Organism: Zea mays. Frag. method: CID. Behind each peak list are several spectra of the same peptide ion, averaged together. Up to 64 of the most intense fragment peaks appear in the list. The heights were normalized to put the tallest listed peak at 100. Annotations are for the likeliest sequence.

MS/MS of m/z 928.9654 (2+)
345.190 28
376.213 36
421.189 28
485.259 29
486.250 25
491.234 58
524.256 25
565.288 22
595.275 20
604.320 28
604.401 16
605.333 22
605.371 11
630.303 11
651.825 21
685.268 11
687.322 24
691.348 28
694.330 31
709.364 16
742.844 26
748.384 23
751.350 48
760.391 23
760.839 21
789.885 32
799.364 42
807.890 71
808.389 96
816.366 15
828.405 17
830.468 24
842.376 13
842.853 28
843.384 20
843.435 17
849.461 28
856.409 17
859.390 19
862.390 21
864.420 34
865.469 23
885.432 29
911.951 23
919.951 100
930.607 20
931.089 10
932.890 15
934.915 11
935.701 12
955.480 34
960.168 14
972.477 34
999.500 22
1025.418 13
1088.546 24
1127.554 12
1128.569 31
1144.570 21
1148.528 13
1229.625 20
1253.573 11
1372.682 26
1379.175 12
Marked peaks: y4 (376.213); y5 (491.234); y6 (604.320); y7 (691.348); y8 (828.405); y9 (885.432); y11 (1127.554); y15^2 (751.350); y16^2 (807.890); y17^2 (864.420); b4 (485.259); b8 (859.390); b9 (972.477); b12 (1253.573); y15-NH3^2 (742.844); y16-NH3^2 (799.364); b5-H2O (524.256); b11-H2O (1148.528); b15-H2O^2 (760.839); p-H2O^2 (919.951); y6 iso1 (605.333); y16^2 iso1 (808.389)
Interpretation: ELLEGSTELGHSIN(+0.98)GATK (0.99)
Molecular formula: C78H129N21O31
Theoretical neutral mass: 1855.9163 Da
Matched intensity: 48%
Residues whose order the peaks leave open: G5-T7, G15-K18